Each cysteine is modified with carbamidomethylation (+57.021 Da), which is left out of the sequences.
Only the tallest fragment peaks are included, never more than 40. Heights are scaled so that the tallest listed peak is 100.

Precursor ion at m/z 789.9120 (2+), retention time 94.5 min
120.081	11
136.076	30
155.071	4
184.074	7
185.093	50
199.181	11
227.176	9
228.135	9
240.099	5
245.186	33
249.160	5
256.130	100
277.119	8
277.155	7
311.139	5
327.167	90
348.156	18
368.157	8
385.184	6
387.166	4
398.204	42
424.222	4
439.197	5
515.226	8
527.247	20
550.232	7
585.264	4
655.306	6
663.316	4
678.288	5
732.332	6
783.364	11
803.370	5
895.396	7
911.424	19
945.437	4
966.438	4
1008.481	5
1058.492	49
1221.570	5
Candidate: [Acetyl]-AAAAAEQQQFYLLL (secure)
PTMs: acetylation on the N-terminus; Monoisotopic mass: 1577.8090 Da; Precursor mass error: +0.3 ppm; Share of listed intensity explained: 80%; Bond coverage: 10 of 13; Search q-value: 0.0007; Protein match: Importin-5 (Ipo5, Q8BKC5); Taxon: Mus musculus; Measured neutral mass: 1577.809 Da; Stretches of unproven order: A1-A2, Y11-L12
Fragment annotation:
Imm-F: 120.081
Imm-Y: 136.076
b2: 185.093
y2-H2O: 227.176
a3: 228.135
y2: 245.186
YL-CO internal: 249.160
b3: 256.130
YL internal: 277.155
FY internal: 311.139
b4: 327.167
QQQ internal: 385.184
b5: 398.204
FYL internal: 424.222
QFY internal: 439.197
b6: 527.247
b7: 655.306
b8: 783.364
b9: 911.424
b10: 1058.492

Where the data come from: Sampled organism(s): Mus musculus. The study asks whether raised plasma GLP-1 and PYY after bariatric surgery come from changes in gut hormone production. Peptides were profiled in stomach, intestinal regions and pancreas of mice after vertical sleeve gastrectomy or sham surgery. Sample details: extract: 80% acetonitrile supernatant, HLB solid phase extraction, reduced and alkylated peptides. No digest: the peptides were measured without adding a protease. MS used: Q Exactive.